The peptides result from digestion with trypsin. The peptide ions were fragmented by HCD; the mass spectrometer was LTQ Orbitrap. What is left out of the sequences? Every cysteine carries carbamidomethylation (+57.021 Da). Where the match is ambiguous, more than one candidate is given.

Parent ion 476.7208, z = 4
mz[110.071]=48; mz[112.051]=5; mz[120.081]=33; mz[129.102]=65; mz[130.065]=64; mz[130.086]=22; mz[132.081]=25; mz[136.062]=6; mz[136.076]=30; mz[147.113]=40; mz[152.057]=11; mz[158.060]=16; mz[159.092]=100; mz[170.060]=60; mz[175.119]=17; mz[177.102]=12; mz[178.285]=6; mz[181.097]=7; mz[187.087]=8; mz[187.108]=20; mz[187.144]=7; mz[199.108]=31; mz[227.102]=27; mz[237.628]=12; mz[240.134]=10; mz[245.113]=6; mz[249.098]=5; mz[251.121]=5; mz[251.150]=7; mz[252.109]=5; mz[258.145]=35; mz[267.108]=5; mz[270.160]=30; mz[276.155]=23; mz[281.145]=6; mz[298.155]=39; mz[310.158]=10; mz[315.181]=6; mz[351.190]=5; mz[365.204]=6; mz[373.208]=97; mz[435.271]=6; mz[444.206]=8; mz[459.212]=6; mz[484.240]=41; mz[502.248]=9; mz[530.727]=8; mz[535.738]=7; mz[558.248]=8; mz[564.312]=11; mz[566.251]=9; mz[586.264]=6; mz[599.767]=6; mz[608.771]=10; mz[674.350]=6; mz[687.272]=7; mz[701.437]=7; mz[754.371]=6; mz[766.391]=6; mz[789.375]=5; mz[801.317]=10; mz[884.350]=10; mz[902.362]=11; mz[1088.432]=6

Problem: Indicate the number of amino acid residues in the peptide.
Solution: Its length is 15 residues.

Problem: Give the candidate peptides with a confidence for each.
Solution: {"WKGFSEEHNTWEPEK": 0.99}

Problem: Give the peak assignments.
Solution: 159.09: imm W; 373.21: y3; 129.10: y1-H2O; 110.07: imm H; 484.24: y4-H2O; 147.11: y1; 298.16: b2-NH3; 258.15: y2-H2O; 120.08: imm F; 199.11: int EP-CO; 227.10: int EP; 276.16: y2; 130.09: y1-NH3; 187.11: y3^2+; 608.77: b10^2+; 502.25: y4; 558.25: b9^2+; 599.77: b10-H2O^2+; 315.18: b2; 789.38: y6; 252.11: int HN; 249.10: int EH-H2O; 267.11: int EH